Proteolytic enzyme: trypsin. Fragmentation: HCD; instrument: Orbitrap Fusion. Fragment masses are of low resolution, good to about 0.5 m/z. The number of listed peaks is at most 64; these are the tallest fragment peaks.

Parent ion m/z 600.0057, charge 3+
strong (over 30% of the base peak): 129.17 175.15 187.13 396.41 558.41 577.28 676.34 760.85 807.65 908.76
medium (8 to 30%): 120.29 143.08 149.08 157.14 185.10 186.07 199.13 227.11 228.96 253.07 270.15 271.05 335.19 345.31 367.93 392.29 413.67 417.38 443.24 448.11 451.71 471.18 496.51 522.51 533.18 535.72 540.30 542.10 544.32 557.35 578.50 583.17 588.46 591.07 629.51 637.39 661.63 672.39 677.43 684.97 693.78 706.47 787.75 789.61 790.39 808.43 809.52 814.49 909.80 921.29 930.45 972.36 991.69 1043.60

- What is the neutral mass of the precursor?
  Multiplying (m/z − 1.00728) by 3 gives a neutral mass of 1796.995 Da.

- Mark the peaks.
  157.14  y1-H2O
175.15  y1
270.15  b3-NH3
335.19  y2
396.41  b8-H2O 2+
448.11  y3
577.28  y4
676.34  y5
677.43  y5 isotope
789.61  y6
809.52  b8
908.76  b9
909.80  b9 isotope

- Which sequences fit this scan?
  NATVRVPAVTLVELC(+57.02)R [99%]

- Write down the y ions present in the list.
  y1, y2, y3, y4, y5 and y6.

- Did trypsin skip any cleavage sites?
  Missed cleavages: 1; C-terminal to R5.

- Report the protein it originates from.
  Putative methyltransferase (TK0001_6085, A0A2N9AZ92), residues 230 to 245 (not unique: other genes encoding it, 2).